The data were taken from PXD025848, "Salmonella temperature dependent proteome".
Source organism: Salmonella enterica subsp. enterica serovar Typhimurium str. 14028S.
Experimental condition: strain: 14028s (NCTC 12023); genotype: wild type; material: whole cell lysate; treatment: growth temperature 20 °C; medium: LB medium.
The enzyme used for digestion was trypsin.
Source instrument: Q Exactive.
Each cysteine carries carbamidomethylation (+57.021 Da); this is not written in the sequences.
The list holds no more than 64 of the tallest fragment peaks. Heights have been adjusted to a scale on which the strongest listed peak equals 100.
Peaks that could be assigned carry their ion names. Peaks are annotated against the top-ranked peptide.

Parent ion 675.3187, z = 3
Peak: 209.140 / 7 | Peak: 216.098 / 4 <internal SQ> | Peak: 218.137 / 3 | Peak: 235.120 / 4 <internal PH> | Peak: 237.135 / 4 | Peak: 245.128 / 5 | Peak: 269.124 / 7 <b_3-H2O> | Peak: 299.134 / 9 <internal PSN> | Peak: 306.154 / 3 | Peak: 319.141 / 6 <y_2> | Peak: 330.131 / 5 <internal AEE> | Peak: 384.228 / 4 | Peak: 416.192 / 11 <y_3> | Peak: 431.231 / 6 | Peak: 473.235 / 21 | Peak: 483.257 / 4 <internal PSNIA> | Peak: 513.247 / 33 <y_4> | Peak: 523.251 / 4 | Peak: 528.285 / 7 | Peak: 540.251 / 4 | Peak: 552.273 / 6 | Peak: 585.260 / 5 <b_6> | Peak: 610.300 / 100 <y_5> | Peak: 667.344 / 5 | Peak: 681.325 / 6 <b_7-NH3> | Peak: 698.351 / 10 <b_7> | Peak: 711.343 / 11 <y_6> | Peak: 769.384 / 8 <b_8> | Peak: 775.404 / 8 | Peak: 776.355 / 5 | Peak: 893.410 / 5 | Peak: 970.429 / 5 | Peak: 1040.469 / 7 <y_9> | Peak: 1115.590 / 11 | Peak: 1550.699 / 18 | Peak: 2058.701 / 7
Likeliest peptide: ASQPSNIASQAEETPPPHY (99%)
PTMs: none
Monoisotopic mass: 2022.9283 Da
Error: +2.9 ppm
Backbone bonds with an ion: 9 of 18
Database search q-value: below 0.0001
Order taken from the database: A1-N6, S9-Q10, A11-E13, H18-Y19